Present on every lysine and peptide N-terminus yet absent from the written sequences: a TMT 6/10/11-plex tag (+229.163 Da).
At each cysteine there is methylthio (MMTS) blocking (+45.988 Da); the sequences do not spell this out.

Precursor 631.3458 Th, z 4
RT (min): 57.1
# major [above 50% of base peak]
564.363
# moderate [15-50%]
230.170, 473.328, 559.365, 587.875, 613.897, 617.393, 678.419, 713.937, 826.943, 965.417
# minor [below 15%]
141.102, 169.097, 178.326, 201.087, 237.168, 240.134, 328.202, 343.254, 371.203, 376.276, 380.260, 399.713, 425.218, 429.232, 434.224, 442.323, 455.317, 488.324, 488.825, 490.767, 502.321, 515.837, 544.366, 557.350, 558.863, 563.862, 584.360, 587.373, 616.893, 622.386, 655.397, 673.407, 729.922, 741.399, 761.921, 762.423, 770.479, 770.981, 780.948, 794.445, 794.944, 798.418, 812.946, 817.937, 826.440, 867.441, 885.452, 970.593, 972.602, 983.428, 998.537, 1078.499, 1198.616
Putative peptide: LVDS[+79.9663]DGSLAEVPKEAPK, fairly confident, 90%
PTMs: phosphorylation on S4
Calculated monoisotopic mass: 2521.3649 Da
Matched intensity: 56%
Backbone bonds with an ion: 13 of 16
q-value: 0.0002
Protein match: Metalloreductase STEAP3 (Steap3, Q8CI59)
Protein positions: 14-30
Organism: Mus musculus
Residues whose order the peaks leave open: S4-S7
Peak identities: int. AP-CO at 141.102, int. AP at 169.097, int. AE at 201.087, tag ion at 230.170, y2^2+ at 237.168, y4-H2O^2+ at 328.202, b1 at 343.254, y1 at 376.276, b2 at 442.323, y2-H2O at 455.317, y2 at 473.328, y5^2+ at 515.837, y3 at 544.366, b3 at 557.350, y6^2+ at 564.363, int. PKE at 584.360, y7^2+ at 613.897, y4-H2O at 655.397, y4 at 673.407, y8^2+ at 678.419, y9^2+ at 713.937, b5-H3PO4 at 741.399, y10^2+ at 770.479, y10^2+ M+1 at 770.981, b6-H3PO4 at 798.418, b7-H3PO4 at 885.452, b7-H2O at 965.417, b7 at 983.428, b8-H3PO4 at 998.537, b8-H2O at 1078.499, b10-H3PO4 at 1198.616

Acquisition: The origin of the sample is Mus musculus. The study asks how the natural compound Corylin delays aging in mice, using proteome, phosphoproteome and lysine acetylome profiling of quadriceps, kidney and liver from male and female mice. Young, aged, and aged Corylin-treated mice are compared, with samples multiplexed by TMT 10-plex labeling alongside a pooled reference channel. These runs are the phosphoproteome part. The sample: strain: C57BL/6J; material: quadriceps muscle; extract: TiO2 phosphopeptide enrichment (acetyl-lysine flow-through); sex: male; mixed groups: young, aged, aged + Corylin, pooled reference. Digestion was done with trypsin. Instrument: Orbitrap Fusion Lumos.